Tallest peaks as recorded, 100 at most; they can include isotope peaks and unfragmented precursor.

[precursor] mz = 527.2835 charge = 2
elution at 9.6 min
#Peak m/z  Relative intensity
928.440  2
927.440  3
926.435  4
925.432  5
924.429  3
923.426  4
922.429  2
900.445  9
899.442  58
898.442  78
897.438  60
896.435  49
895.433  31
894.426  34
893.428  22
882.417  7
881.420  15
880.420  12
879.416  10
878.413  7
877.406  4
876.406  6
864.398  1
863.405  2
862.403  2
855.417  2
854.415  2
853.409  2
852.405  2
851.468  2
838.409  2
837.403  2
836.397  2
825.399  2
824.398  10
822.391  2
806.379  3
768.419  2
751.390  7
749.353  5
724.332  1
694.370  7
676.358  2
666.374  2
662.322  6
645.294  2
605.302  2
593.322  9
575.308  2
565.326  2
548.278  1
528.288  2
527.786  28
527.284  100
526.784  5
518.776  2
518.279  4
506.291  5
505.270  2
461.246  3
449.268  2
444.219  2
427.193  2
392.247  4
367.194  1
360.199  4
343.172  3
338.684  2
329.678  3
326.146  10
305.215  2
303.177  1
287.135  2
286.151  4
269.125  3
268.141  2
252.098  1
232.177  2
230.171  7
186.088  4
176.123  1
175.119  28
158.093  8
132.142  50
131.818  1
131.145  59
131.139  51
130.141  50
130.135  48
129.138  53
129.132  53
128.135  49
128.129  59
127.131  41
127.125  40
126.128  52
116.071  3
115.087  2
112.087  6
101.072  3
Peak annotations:
175.119,y1
303.177,y2
360.199,y3
461.246,y4
548.278,y5
605.302,y6
662.322,y7
392.247,b1
449.268,b2
506.291,b3
593.322,b4
694.370,b5
751.390,b6
158.093,y1-NH3
286.151,y2-NH3
343.172,y3-NH3
444.219,y4-NH3
645.294,y7-NH3
575.308,b4-H2O
676.358,b5-H2O
565.326,a4
666.374,a5
518.279,precursor-H2O^2
527.284,precursor^2
269.125,int(TGQ-H2O)
287.135,int(TGQ)
101.072,Imm-Q
112.087,Imm-R-NH3
305.215,cleaved tag
126.128,reporter
127.125,reporter
127.131,reporter
128.129,reporter
128.135,reporter
129.132,reporter
129.138,reporter
130.135,reporter
130.141,reporter
131.139,reporter
131.145,reporter
132.142,reporter
176.123,y1+i
527.786,precursor^2+i
528.288,precursor^2+2i
Best hit: (tmtpro)-SGGSTGQR (confidence 0.99)
Molecular formula: C35[13C]7H73N13[15N]2O16; Precursor error: -1.0 ppm; Residues whose order the peaks leave open: none

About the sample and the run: The sample comes from Arabidopsis thaliana. Sample conditions: material: seedlings; medium: MS solid medium. The proteins had been digested by trypsin. Note that the data were acquired on Q Exactive HF with HCD fragmentation.